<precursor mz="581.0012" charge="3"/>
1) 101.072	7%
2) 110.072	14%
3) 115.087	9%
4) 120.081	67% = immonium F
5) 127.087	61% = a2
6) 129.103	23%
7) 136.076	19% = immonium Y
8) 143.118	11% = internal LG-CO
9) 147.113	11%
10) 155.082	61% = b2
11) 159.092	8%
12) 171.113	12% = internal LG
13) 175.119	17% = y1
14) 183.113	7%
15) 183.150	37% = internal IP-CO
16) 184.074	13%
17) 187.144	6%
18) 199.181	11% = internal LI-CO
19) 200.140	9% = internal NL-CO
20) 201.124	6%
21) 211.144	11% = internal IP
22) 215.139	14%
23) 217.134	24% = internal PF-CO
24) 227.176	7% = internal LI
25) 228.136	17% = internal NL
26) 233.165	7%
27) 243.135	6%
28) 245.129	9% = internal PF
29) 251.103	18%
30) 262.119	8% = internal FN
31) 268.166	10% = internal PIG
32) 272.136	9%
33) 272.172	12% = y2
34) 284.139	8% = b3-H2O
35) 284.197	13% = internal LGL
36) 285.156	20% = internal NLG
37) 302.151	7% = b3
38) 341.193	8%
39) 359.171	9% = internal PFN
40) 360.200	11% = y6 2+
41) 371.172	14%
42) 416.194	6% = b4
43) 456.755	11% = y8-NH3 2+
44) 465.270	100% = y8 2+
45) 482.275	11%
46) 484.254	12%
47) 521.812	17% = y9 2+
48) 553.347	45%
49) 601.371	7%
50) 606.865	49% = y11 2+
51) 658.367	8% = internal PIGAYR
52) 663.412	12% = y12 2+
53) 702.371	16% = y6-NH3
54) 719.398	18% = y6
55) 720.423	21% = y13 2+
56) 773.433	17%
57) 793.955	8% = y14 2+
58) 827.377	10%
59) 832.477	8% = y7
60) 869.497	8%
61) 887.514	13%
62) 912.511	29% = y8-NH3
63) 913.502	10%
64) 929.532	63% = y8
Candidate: GPFNLGLIPIGAYRPR
Assignment confidence: 99%
Formula: C82H129N23O19
Precursor mass error: -1.0 ppm
Matched intensity: 73%
From protein: Zn-dependent hydrolase/oxidoreductase (NCU07271, Q7S945)
Position in protein: 395-410

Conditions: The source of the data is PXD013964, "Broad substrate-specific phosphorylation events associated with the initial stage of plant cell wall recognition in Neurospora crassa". In terms of species, the sample is from Neurospora crassa. Sample conditions: strain: FGSC 2489; genotype: wild type; medium: Vogel's salts, pre-grown on 2% sucrose; treatment: D-galacturonic acid + L-rhamnose; dose: 1 mM each; time: 2 minute. The protein sample was treated with trypsin for digestion. The data come from Q Exactive.